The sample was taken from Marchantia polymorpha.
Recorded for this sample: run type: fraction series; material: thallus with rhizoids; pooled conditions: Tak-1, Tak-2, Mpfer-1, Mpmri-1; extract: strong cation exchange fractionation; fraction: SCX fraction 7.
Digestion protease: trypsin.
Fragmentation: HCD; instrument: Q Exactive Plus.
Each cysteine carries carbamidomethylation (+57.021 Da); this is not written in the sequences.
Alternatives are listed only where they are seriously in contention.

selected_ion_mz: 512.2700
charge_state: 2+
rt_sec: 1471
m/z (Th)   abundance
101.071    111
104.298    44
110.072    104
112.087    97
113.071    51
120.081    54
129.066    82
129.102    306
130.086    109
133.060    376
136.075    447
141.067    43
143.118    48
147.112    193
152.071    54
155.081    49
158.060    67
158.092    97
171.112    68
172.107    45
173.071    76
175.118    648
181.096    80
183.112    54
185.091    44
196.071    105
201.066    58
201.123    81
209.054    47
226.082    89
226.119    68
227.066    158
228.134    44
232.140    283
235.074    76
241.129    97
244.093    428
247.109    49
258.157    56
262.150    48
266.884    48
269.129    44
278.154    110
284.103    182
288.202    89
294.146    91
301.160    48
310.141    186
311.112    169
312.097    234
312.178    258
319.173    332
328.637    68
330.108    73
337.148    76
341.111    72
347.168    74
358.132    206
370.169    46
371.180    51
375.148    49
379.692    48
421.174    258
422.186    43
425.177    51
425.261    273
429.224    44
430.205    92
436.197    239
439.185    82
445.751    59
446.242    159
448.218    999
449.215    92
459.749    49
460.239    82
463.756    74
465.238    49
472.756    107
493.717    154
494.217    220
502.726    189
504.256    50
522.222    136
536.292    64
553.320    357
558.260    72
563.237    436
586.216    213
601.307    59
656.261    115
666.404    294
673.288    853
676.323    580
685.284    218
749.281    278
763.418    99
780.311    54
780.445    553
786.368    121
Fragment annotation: 175.118 (y(1)); 780.445 (y(6)); 244.093 (b(2)); 553.320 (y(4)); 666.404 (y(5)); 425.261 (y(3)); 312.178 (y(2)); 358.132 (b(3)); 446.242 (y(7)-17^2); 227.066 (b(2)-17); 101.071 (Imm-Q); 110.072 (Imm-H); 763.418 (y(6)-17); 158.092 (y(1)-17); 112.087 (Imm-R-17); 226.082 (b(2)-18); 341.111 (b(3)-17); 536.292 (y(4)-17)
Candidate sequences:
1. DQNLQLHR, probability 99%
Theoretical neutral mass: 1022.5257 Da; Intensity explained: 26%; Cleavages seen: 6 of 7; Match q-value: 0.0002; Observed mass: 1022.525 Da